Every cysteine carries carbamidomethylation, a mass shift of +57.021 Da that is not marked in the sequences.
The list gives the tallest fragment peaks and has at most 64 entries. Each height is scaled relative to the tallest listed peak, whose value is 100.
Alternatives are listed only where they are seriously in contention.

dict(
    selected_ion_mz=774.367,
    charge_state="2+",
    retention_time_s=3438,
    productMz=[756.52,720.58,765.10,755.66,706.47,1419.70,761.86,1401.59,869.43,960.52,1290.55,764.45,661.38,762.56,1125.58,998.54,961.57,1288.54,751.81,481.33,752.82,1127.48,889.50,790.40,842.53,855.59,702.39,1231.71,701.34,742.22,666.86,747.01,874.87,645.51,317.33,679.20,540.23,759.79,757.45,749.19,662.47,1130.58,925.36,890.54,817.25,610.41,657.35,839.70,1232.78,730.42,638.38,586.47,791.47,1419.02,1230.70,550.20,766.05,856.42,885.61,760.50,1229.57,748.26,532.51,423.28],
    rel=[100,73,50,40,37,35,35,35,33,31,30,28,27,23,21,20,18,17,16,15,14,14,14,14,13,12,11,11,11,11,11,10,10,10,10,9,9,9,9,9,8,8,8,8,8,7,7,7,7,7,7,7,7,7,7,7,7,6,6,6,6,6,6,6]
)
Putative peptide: KEYEEYGPEYIK
Assignment confidence: 99%
Could also be: none close
Chemical formula: C72H102N14O24; Share of listed intensity explained: 35%; Protein: Actin-related protein 5 (ARP5, P53946); Organism: Saccharomyces cerevisiae; Residues whose order the peaks leave open: G7-E9
Matched peaks: {"y3": 423.28, "b4-H2O": 532.51, "b4": 550.20, "b5-H2O": 661.38, "b5-H2O iso1": 662.47, "b5": 679.20, "b11++ or y11-H2O++": 701.34, "y6": 706.47, "prec-H2O++": 765.10, "b6": 842.53, "y7": 869.43, "y8": 998.54, "b9": 1125.58, "y9": 1127.48, "b10": 1288.54, "y10": 1290.55, "b11": 1401.59, "y11": 1419.70}

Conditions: In terms of species, the sample is from Saccharomyces cerevisiae. Recorded for this sample: run type: fraction series; material: mother cells; time: one synchronized cell cycle from virgin G1 cells; fraction: 4. Peptides were generated by digestion with trypsin. Recorded on LTQ Orbitrap. Fragments were measured at unit resolution, so match them within 0.5 m/z.